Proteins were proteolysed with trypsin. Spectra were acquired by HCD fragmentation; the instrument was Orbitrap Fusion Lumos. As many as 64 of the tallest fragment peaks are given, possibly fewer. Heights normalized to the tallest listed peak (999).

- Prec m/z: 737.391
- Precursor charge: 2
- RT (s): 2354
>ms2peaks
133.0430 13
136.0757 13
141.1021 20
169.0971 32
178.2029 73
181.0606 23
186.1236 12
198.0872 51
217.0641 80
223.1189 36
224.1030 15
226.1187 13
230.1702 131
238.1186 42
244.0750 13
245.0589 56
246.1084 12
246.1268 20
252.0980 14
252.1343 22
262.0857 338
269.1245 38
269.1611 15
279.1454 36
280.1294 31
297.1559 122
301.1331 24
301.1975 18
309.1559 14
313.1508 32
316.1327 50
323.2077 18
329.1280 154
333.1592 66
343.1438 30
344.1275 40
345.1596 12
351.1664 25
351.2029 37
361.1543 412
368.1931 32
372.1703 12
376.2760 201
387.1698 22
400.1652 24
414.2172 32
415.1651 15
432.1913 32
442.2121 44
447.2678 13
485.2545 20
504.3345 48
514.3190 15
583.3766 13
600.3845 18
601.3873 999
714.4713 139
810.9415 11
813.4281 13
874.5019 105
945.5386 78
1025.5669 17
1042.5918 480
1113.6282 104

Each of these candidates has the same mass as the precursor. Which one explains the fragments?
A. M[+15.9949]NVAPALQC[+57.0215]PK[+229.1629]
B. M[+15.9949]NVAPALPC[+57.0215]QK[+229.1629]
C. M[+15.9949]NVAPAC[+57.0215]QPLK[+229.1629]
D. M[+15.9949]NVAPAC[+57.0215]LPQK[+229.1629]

M[+15.9949]NVAPAC[+57.0215]LPQK[+229.1629], labeled D.

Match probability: 0.99
Annotated peaks: 376.2760 [y1]; 504.3345 [y2]; 601.3873 [y3]; 714.4713 [y4]; 874.5019 [y5]; 945.5386 [y6]; 1042.5918 [y7]; 1113.6282 [y8]; 262.0857 [b2]; 361.1543 [b3]; 432.1913 [b4]; 583.3766 [y3-H2O]; 1025.5669 [y7-NH3]; 198.0872 [b2-CH4SO]; 244.0750 [b2-H2O]; 245.0589 [b2-NH3]; 297.1559 [b3-CH4SO]; 343.1438 [b3-H2O]; 344.1275 [b3-NH3]; 368.1931 [b4-CH4SO]; 415.1651 [b4-NH3]; 333.1592 [a3]; 141.1021 [internal AP-CO]; 169.0971 [internal AP]; 226.1187 [internal PQ]; 329.1280 [internal PAC[+57.0215]]; 345.1596 [internal AC[+57.0215]L]; 400.1652 [internal APAC[+57.0215]]; 442.2121 [internal PAC[+57.0215]L]; 133.0430 [imm. C(cam)]; 230.1702 [cleaved tag]